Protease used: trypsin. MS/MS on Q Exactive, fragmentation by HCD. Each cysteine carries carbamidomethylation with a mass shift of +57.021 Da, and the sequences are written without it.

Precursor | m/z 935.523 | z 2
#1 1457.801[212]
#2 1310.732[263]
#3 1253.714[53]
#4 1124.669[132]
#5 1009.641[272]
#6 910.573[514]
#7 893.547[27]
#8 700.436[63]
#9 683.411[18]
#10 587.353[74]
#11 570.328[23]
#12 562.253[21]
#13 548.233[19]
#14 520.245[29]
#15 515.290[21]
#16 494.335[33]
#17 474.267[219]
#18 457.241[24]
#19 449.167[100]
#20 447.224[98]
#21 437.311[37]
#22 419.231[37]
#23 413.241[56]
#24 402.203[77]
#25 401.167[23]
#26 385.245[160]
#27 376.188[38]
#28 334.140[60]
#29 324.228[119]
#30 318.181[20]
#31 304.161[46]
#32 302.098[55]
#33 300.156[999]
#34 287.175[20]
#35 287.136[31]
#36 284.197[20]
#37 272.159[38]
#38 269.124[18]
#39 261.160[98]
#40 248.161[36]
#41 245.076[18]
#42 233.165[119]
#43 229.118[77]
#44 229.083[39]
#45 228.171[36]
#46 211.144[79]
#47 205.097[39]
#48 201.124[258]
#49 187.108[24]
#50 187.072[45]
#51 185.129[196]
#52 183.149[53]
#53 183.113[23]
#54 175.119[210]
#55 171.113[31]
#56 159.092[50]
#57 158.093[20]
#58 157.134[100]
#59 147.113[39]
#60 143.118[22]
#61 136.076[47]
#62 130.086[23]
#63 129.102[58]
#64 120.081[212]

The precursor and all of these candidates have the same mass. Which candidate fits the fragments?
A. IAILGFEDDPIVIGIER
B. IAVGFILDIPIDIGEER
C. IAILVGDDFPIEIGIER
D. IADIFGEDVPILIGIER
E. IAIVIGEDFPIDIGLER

Candidate D: IADIFGEDVPILIGIER. Counting the matched b and y ions gives 5 for A, 4 for B, 5 for C, 14 for D and 5 for E.

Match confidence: secure
Assignments:
m/z 120.081: immonium F
m/z 143.118: internal IG-CO
m/z 157.134: a2
m/z 158.093: y1-NH3
m/z 171.113: internal IG
m/z 175.119: y1
m/z 183.149: internal PI-CO
m/z 185.129: b2
m/z 187.072: internal AD
m/z 201.124: internal DI-CO
m/z 205.097: internal FG
m/z 211.144: internal PI
m/z 229.118: internal DI
m/z 233.165: internal IF-CO
m/z 245.076: internal ED
m/z 261.160: internal IF
m/z 272.159: a3
m/z 284.197: internal LIG
m/z 287.136: y2-NH3
m/z 300.156: b3
m/z 302.098: internal GED
m/z 304.161: y2
m/z 318.181: internal IFG
m/z 324.228: internal PIL
m/z 334.140: internal FGE
m/z 376.188: internal DIF
m/z 385.245: a4
m/z 401.167: internal GEDV
m/z 413.241: b4
m/z 437.311: internal PILI
m/z 447.224: internal ADIF
m/z 449.167: internal FGED
m/z 457.241: y4-NH3
m/z 474.267: y4
m/z 494.335: internal PILIG
m/z 570.328: y5-NH3
m/z 587.353: y5
m/z 683.411: y6-NH3
m/z 700.436: y6
m/z 893.547: y8-NH3
m/z 910.573: y8
m/z 1009.641: y9
m/z 1124.669: y10
m/z 1253.714: y11
m/z 1310.732: y12
m/z 1457.801: y13